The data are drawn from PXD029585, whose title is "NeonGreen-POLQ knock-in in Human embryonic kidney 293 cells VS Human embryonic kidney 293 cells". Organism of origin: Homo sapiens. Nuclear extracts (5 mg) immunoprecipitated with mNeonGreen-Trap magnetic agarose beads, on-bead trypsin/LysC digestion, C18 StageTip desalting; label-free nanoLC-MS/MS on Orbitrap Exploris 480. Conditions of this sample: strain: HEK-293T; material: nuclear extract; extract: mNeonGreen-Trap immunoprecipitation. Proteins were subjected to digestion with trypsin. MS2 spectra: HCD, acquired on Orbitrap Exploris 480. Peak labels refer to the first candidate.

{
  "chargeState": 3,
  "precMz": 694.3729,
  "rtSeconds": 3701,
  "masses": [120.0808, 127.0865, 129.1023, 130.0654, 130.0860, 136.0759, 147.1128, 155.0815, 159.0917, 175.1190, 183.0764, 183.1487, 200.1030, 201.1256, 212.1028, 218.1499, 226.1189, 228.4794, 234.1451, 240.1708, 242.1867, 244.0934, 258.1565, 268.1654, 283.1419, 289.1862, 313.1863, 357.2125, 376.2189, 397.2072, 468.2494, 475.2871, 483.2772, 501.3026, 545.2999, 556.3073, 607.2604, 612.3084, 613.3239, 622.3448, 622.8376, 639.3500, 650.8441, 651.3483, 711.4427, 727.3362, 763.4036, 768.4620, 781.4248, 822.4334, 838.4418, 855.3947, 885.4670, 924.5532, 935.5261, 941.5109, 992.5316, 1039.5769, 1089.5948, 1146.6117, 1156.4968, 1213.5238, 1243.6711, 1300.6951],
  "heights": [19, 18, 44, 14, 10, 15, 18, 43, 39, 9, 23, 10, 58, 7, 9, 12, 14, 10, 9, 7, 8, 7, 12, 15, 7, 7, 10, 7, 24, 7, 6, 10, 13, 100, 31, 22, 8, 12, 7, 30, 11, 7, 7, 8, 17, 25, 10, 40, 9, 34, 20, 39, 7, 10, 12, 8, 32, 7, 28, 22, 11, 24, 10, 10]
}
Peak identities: {"b(2)": 200.1030, "y(1)-H2O": 129.1023, "GP internal": 155.0815, "y(8)": 822.4334, "b(10)": 992.5316, "y(11)(2+)": 545.2999, "y(6)": 622.3448, "y(11)": 1089.5948, "y(4)": 376.2189, "b(2)-NH3": 183.0764, "b(5)": 556.3073, "b(8)": 838.4418, "imm(F)": 120.0808, "GP-CO internal": 127.0865, "y(1)": 147.1128, "PGL internal": 268.1654, "PQ internal": 226.1189, "y(2)": 218.1499, "y(9)": 935.5261, "y(16)(2+)": 763.4036, "y(13)": 1243.6711, "y(14)": 1300.6951, "b(3)": 313.1863, "y(5)": 475.2871, "y(1)-NH3": 130.0860, "GPG internal": 212.1028, "b(7)": 781.4248, "y(19)(2+)": 941.5109, "LK internal": 242.1867, "y(14)(2+) iso1": 651.3483, "y(13)-H2O(2+)": 613.3239, "y(2)-NH3": 201.1256, "y(14)(2+)": 650.8441, "y(3)": 289.1862, "LKD internal": 357.2125, "PQG internal": 283.1419, "PGLE internal": 397.2072, "b(9)(2+)": 468.2494}
Assignment: AQLKDPQGPGPGLEAFVSAAK
Estimated confidence: 0.99
Modifications: none; Molecular formula: C93H149N25O29; Precursor error: +0.8 ppm; Intensity explained: 57%; From protein: Nucleolar pre-ribosomal-associated protein 1 (URB1, O60287); Protein's organism: Homo sapiens; Neutral mass: 2080.097 Da; Residues whose order the peaks leave open: A1-Q2, K4-D5, P6-Q7, P11-G12, E14-A15
Probably co-isolated: RTPQEDQWDGVGPIPGLSK, 3+, precursor 694.02. Ions: y(2) 234.1451, b(2) 258.1565, y(5) 501.3026, b(5) 612.3084, y(7) 711.4427, b(6) 727.3362, y(8) 768.4620, b(7) 855.3947, y(10) 924.5532, y(11) 1039.5769, b(9) 1156.4968, b(10) 1213.5238